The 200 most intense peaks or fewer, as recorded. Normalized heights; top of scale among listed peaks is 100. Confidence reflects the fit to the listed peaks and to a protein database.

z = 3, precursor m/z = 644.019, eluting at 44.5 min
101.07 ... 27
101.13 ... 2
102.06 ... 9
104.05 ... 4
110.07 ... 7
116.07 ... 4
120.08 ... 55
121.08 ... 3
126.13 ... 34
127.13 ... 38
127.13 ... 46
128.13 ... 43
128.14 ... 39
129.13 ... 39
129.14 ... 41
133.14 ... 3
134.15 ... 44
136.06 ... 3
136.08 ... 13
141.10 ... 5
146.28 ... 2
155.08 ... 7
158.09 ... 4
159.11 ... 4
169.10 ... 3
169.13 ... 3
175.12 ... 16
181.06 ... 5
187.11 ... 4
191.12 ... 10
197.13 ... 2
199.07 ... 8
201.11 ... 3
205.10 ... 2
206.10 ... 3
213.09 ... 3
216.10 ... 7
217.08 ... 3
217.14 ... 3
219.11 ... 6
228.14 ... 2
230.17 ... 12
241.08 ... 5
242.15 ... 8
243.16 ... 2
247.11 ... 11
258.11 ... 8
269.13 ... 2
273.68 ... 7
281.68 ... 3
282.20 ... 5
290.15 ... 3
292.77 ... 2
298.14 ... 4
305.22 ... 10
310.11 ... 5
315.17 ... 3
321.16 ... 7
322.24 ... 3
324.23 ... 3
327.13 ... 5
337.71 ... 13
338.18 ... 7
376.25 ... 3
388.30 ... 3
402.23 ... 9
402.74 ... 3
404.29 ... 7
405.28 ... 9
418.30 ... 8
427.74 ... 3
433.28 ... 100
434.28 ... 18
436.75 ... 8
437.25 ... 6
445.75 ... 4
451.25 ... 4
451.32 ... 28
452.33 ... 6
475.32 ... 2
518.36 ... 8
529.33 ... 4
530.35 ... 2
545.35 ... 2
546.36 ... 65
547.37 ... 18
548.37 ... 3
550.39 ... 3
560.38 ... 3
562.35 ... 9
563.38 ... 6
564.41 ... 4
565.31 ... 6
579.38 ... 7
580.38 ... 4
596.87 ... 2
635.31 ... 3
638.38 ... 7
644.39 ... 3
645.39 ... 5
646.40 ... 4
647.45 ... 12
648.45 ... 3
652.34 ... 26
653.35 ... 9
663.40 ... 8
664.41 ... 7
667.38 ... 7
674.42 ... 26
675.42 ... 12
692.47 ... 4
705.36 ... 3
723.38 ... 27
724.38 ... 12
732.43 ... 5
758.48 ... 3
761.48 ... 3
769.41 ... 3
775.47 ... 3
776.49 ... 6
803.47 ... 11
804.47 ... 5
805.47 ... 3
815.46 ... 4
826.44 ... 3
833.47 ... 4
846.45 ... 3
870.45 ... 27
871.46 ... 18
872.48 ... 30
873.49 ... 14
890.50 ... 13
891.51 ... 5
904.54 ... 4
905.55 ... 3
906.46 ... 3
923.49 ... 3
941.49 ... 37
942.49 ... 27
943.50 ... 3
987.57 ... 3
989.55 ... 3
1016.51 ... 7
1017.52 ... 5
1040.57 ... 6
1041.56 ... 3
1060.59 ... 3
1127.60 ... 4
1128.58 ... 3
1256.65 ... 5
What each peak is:
ion	m/z
immonium Q	101.07
immonium E	102.06
immonium F	120.08
immonium F 13C	121.08
tag reporter	126.13
tag reporter	127.13
tag reporter	127.13
tag reporter	128.13
tag reporter	128.14
tag reporter	129.13
tag reporter	129.14
tag reporter	133.14
tag reporter	134.15
immonium Y	136.08
y1-NH3+	158.09
int SV-CO	159.11
int SV-H2O	169.10
y1+	175.12
int SV	187.11
int AF-CO	191.12
int ES-H2O	199.07
int SQ	216.10
int ES	217.08
int AF	219.11
int QV	228.14
int IQ	242.15
int IQ 13C	243.16
int QE	258.11
int AFA	290.15
intact tag	305.22
int SQV	315.17
y2-NH3+	321.16
y2+	338.18
a1+	405.28
b1+	433.28
b1+ 13C	434.28
a2+	518.36
b2-NH3+	529.33
b2+	546.36
b2+ 13C	547.37
b2+ 13C2	548.37
y4+	565.31
y5-NH3+	635.31
y5+	652.34
y5+ 13C	653.35
b3+	674.42
y6-H2O+	705.36
y6+	723.38
y6+ 13C	724.38
a4+	775.47
b4+	803.47
b4+ 13C	804.47
b4+ 13C2	805.47
y7+	870.45
y7+ 13C	871.46
b5-H2O+	872.48
b5-H2O+ 13C	873.49
b5+	890.50
b5+ 13C	891.51
y8-H2O+	923.49
y8+	941.49
y8+ 13C	942.49
y8+ 13C2	943.50
b6+	989.55
y9+	1040.57
y10+	1127.60
y11+	1256.65
First choice: (+304.21)-QIQESVAFASQVYR (high)
Calculated mass: 1929.0281 Da
Bonds covered: 12 of 13
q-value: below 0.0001
From protein: Ankyrin-2 (Ank2, Q8C8R3)
Protein positions: 1273-1286
Taxon: Mus musculus
Residues whose order the peaks leave open: Q11-V12
Probable co-eluting peptide: (+304.21)-VTGTLQFGELQK(+304.21) [z=3] - y1+ 451.32, b3+ 562.35, y2+ 579.38, b4+ 663.40, y3+ 692.47, b5+ 776.49

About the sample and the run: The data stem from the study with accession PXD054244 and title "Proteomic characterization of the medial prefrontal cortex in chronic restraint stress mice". Taxon: Mus musculus. Recorded for this sample: material: medial prefrontal cortex. Digestion of the proteins employed trypsin. Recorded on Orbitrap Fusion Lumos.